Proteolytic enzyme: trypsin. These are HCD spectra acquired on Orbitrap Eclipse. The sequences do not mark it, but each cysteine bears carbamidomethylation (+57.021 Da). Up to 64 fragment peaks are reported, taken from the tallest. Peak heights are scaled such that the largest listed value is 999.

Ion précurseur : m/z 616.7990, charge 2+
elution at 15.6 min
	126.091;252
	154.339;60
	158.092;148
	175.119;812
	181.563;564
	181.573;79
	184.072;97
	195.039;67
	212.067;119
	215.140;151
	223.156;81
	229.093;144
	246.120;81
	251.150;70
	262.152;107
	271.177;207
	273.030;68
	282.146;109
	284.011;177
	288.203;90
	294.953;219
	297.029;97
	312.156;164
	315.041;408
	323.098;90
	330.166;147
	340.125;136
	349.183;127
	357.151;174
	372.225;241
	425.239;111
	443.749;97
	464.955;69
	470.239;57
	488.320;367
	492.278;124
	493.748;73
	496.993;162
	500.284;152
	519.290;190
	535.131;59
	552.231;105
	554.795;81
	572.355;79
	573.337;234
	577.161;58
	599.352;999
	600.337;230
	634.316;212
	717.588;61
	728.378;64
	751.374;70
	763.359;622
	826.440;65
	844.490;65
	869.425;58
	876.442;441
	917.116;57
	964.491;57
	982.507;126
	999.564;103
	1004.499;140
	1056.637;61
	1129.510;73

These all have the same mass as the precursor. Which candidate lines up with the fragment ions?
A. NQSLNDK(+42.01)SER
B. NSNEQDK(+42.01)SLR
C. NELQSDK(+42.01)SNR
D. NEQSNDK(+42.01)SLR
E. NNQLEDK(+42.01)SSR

E, namely NNQLEDK(+42.01)SSR. b and y ions matched to peaks: 1 for A, 2 for B, 1 for C, 2 for D and 11 for E.

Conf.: 99%
Labelled peaks: 175.119 -> y1, 262.152 -> y2, 349.183 -> y3, 519.290 -> y4, 634.316 -> y5, 763.359 -> y6, 876.442 -> y7, 1004.499 -> y8, 229.093 -> b2, 357.151 -> b3, 470.239 -> b4, 158.092 -> y1-NH3, 493.748 -> y8-H2O++, 212.067 -> b2-NH3, 340.125 -> b3-NH3, 126.091 -> immonium K(ac)-NH3